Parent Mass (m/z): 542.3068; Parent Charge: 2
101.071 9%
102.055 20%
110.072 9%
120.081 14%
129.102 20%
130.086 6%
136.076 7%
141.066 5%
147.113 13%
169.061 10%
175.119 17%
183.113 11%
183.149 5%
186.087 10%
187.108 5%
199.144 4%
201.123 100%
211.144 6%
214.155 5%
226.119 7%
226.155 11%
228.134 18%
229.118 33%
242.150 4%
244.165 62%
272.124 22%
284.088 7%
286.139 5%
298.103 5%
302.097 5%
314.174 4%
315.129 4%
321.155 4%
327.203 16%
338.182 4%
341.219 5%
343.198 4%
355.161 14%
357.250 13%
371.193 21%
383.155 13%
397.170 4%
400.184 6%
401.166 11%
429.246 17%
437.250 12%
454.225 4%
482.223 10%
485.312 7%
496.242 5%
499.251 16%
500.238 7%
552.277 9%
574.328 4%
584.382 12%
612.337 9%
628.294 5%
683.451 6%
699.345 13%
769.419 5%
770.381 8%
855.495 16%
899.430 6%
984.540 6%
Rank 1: VEGDVVQIPK 0.99
PTMs: none; Formula: C48H82N12O16; Monoisotopic mass: 1082.5972 Da; Mass error: +1.7 ppm; Intensity explained: 67%; Species: Neurospora crassa; Measured neutral mass: 1082.599 Da; Residues the ladder does not order: none
Explained peaks: 201.123: a2+, 244.165: y2+, 229.118: b2+, 272.124: internal GDV, 371.193: internal GDVV, 102.055: immonium E, 129.102: y1-H2O+, 228.134: internal VQ, 855.495: y8+, 327.203: internal VVQ, 357.250: y3+, 383.155: b4-H2O+, 147.113: y1+, 584.382: y5+, 401.166: b4+, 226.155: y2-H2O+, 482.223: b5-H2O+, 101.071: immonium Q, 284.088: internal EGD-H2O, 500.238: b5+, 485.312: y4+, 683.451: y6+, 984.540: y9+, 130.086: y1-NH3+, 211.144: internal IP, 214.155: internal QI-CO, 302.097: internal EGD, 183.149: internal IP-CO, 286.139: b3+, 341.219: internal VQI, 199.144: internal VV, 314.174: internal DVV, 242.150: internal QI

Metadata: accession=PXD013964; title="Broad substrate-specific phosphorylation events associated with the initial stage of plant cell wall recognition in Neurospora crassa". Material from Neurospora crassa was analysed. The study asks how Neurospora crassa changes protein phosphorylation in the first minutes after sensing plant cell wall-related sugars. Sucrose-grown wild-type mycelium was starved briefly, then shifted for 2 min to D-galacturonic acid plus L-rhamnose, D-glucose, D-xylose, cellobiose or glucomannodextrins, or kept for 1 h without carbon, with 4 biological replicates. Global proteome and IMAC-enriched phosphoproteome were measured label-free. Experimental condition: strain: FGSC 2489; genotype: wild type; medium: Vogel's salts, pre-grown on 2% sucrose; treatment: glucomannodextrins; dose: 2 mM; time: 2 minute. For digestion, trypsin was used. Instrument for these spectra: Q Exactive.